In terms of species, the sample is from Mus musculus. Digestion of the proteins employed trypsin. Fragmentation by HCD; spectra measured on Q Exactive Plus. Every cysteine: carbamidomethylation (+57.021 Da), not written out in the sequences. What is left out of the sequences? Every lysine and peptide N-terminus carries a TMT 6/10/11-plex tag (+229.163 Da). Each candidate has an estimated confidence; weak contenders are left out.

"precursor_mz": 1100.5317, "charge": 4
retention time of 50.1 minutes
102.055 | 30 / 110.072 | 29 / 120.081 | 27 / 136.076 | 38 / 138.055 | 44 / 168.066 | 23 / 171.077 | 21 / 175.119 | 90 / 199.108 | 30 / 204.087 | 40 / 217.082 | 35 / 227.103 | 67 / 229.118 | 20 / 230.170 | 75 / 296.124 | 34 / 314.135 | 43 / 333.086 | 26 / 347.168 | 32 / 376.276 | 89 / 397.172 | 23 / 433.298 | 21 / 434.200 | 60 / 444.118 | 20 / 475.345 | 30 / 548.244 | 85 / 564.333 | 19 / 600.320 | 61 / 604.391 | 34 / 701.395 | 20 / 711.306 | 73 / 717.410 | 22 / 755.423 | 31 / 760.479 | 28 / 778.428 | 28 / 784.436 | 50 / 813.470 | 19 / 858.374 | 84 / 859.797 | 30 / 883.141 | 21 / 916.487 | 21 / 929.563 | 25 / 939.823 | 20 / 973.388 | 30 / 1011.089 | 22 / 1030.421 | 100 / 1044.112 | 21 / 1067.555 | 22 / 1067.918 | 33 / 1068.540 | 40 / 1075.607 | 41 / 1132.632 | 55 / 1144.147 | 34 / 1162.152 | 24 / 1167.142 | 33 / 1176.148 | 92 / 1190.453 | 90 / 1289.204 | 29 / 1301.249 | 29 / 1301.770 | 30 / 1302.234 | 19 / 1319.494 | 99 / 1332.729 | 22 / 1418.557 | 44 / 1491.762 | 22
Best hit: IKPTRPLGLFM(+15.99)EYENSPESTSEVECGDFYNSGDR, probability 99%
Modified residues: oxidation on M11
Formula: C185[13C]8H294N46[15N]2O65S2
Theoretical neutral mass: 4398.0826 Da
Mass error: +3.4 ppm
Matched intensity: 63%
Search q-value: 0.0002
Organism: Mus musculus
Matched peaks: E immonium = 102.055 | F immonium = 120.081 | Y immonium = 136.076 | y1+ = 175.119 | internal-PT = 199.108 | internal-ES = 217.082 | internal-PE = 227.103 | internal-EV = 229.118 | intact tag = 230.170 | internal-SPE-H2O = 296.124 | internal-SPE = 314.135 | internal-CGD = 333.086 | y3+ = 347.168 | y4+ = 434.200 | y5+ = 548.244 | y6+ = 711.306 | b14+++ = 717.410 | b15+++ = 755.423 | b16+++ = 784.436 | y7+ = 858.374 | b18+++ = 859.797 | b12++ = 929.563 | b13++ = 1011.089 | y9+ = 1030.421 | b14++ = 1075.607 | b15++ = 1132.632 | b16-H2O++ = 1167.142 | b16++ = 1176.148 | y10+ = 1190.453 | b18++ = 1289.204 | y11+ = 1319.494 | y12+ = 1418.557